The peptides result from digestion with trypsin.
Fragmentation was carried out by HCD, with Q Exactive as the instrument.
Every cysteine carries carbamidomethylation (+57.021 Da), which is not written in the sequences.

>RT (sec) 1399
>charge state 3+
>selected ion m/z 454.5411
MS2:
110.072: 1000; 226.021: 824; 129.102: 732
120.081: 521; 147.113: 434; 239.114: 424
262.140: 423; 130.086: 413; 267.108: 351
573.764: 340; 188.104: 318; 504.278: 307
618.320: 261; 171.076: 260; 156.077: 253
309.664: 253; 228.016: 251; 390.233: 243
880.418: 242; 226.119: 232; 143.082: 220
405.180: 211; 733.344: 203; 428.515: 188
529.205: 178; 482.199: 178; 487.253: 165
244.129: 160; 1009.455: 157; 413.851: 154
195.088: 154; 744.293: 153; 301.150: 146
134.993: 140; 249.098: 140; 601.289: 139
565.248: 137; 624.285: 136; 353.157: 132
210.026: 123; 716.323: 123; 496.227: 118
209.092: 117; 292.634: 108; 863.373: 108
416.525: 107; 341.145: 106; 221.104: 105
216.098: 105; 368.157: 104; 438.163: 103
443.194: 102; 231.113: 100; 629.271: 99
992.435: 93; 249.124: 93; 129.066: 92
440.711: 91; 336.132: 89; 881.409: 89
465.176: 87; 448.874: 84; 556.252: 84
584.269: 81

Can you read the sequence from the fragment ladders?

The precursor ion (m/z 454.5411, charge 3+) has a neutral mass of 1360.601 Da.

Beginning at water plus a proton (19.018), read the y ions from the C-terminus:
y1 147.113: +128.095 = K
y2 262.140: +115.027 = D
y3 390.233: +128.093 = K
y4 504.278: +114.045 = N
y5 618.320: +114.042 = N
y6 733.344: +115.024 = D
y7 880.418: +147.074 = F
y8 1009.455: +129.037 = E
Subtracting the last y ion from MH+: 352.15 = unidentified residues

b ions: N-terminus first, starting mass one proton (1.007):
b2 216.098: +215.091 = possibly N + T, or Q + S (order not shown)
b3 353.157: +137.059 = H
b4 482.199: +129.042 = E
b5 629.271: +147.072 = F
b6 744.293: +115.022 = D

Combined: [215.091]HEFDNNKDK. These steps give only the mass of each gap.

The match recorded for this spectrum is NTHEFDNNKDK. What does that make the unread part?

NT weighs 215.091, for the gap of 215.091.
Total: 1360.601 Da calculated, 1360.601 Da from the precursor.

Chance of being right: 99%
Peak assignments:
* 110.07 = imm(H)
* 129.10 = y1-H2O
* 120.08 = imm(F)
* 147.11 = y1
* 239.11 = internal-TH
* 262.14 = y2
* 130.09 = y1-NH3
* 267.11 = internal-HE
* 573.76 = y9++
* 188.10 = a2
* 504.28 = y4
* 618.32 = y5
* 309.66 = y5++
* 390.23 = y3
* 880.42 = y7
* 733.34 = y6
* 529.21 = internal-HEFD
* 482.20 = b4
* 487.25 = y4-NH3
* 244.13 = y2-H2O
* 1009.46 = y8
* 744.29 = b6
* 301.15 = y5-NH3++
* 249.10 = internal-HE-H2O
* 601.29 = y5-NH3
* 565.25 = y9-NH3++
* 624.29 = y10++
* 353.16 = b3
* 716.32 = y6-NH3
* 496.23 = y8-H2O++
* 416.53 = y10+++
* 221.10 = internal-TH-H2O
* 216.10 = b2
* 368.16 = internal-THE
* 629.27 = b5
* 992.44 = y8-NH3
* 440.71 = y7++
* 336.13 = b3-NH3
* 465.18 = b4-NH3